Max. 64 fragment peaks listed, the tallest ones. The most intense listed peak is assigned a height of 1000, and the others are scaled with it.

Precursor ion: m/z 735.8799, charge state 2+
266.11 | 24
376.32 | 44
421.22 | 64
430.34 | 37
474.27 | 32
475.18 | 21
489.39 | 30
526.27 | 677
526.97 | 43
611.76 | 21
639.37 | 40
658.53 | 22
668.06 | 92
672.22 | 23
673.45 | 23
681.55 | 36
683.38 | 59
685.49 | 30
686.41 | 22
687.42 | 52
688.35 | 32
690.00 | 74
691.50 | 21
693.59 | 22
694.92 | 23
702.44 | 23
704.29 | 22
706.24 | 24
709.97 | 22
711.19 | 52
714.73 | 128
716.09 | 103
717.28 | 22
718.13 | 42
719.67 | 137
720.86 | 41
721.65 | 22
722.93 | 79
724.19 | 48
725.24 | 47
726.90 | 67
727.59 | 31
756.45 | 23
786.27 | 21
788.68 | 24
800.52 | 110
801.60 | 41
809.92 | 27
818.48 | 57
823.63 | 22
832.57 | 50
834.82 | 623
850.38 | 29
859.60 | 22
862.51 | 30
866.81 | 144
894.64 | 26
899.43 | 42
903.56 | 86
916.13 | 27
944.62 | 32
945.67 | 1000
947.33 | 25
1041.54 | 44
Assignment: (tmt)-VTPGTFIPYC(cam)S
P(correct): 98%
Share of listed intensity explained: 38%; Protein: C-Jun-amino-terminal kinase-interacting protein 4 (SPAG9, O60271); Residues: 1201-1211; Observed mass: 1469.745 Da; Order taken from the database: V1-T2, P3-T5, P8-Y9, C10-S11
Peak assignments: 266.11: y2, 430.34: b2, 526.27: y4, 639.37: y5, 685.49: b5, 832.57: b6, 945.67: b7, 1041.54: y9

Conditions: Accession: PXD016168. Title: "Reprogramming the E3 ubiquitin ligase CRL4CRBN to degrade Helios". The sample was sourced from Homo sapiens. Conditions of this sample: run type: fraction series; strain: Jurkat; material: cells; health: T-cell acute lymphoblastic leukemia cell line; time: 4 hours; tmt channels: vehicle (DMSO) x3, ALV1 1 µM, ALV2 1 µM; fraction: 16. Protein digestion was performed with trypsin. Note that the data were acquired on Orbitrap Fusion Lumos with CID fragmentation. Fragment m/z values are accurate only to about 0.5.